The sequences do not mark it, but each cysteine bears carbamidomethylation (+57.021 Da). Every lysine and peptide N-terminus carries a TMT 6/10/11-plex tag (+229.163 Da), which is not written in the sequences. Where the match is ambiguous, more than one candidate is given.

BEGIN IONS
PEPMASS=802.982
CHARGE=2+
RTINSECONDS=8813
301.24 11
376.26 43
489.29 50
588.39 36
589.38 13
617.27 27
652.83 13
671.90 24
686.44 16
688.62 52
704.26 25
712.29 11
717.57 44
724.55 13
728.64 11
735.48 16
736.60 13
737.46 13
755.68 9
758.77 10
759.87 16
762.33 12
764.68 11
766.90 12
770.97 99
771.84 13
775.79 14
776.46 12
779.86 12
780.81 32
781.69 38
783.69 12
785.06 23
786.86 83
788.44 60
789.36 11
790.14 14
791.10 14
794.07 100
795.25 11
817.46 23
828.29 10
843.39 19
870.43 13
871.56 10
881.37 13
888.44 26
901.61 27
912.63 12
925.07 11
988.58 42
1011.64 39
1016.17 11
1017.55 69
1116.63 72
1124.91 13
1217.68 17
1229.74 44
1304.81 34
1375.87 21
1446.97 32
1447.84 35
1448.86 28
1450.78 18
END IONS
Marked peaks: 376.26 (y1), 588.39 (y3), 717.57 (y4), 788.44 (y5), 901.61 (y6), 988.58 (y7), 1116.63 (y8), 1217.68 (y9), 1304.81 (y10), 652.83 (y10(2+)), 301.24 (b1), 617.27 (b4), 704.26 (b5), 817.46 (b6), 888.44 (b7), 1017.55 (b8), 1229.74 (b10), 686.44 (b5-H2O), 870.43 (b7-H2O), 489.29 (y2 or b3), 794.07 (precursor-H2O(2+)), 589.38 (y3+i), 789.36 (y5+i)
Ranking: {"ASTQSLAEVLK": "99%"}
PTMs: only the fixed ones | Chemical formula: C65[13C]8H127N15[15N]2O22 | Monoisotopic mass: 1603.9551 Da | Share of listed intensity explained: 48% | Organism: Rattus norvegicus | Precursor neutral mass: 1603.949 Da

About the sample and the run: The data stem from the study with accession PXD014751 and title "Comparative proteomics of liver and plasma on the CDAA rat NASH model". The sample was sourced from Rattus norvegicus. Experimental condition: strain: Han Wistar (RjHan:WI); time: 12 weeks on diet; diet: CDAA and CSAA animals mixed in one TMT plex. Proteins were cut into peptides with trypsin. Acquisition details: instrument Orbitrap Fusion Lumos, fragmentation CID. Low-resolution MS/MS; allow 0.5 m/z on fragment masses.